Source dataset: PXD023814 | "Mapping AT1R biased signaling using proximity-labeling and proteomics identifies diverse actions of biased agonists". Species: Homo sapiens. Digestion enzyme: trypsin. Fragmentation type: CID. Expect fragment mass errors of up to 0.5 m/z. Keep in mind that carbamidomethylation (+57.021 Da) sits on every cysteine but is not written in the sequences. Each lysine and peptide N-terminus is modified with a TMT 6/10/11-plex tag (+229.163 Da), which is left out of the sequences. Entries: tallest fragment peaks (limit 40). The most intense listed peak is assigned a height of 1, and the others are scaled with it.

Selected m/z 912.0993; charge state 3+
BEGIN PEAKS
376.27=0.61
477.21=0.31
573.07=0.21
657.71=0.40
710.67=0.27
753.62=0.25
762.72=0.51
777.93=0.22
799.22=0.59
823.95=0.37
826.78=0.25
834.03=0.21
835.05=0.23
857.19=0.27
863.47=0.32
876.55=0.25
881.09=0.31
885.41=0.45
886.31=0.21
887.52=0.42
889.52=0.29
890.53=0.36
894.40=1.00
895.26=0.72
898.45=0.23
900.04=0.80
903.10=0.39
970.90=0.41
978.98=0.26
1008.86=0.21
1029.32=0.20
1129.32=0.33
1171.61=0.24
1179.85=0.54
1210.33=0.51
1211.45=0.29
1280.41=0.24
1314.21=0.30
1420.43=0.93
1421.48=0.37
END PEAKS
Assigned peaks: b11 = 1420.43; y1 = 376.27; b19^2+ = 1179.85; y11^2+ = 762.72; b9 = 1210.33; y9^2+ = 657.71; b13^2+ = 823.95; b11 13C = 1421.48; b18^2+ = 1129.32; y2 = 477.21; b9 13C = 1211.45; b11^2+ = 710.67; b15^2+ = 978.98; y13^2+ = 835.05; b16^2+ = 1029.32
Rank 1: TEDTDCDGSPLPEYFTEATK - 90%
Modified residues: only the fixed ones | Monoisotopic mass: 2733.2733 Da | Error: +1.0 ppm | Neutral mass: 2733.276 Da | Order taken from the database: T1-D7, G8-S9, P10-L11, P12-E13, Y14-F15, E17-A18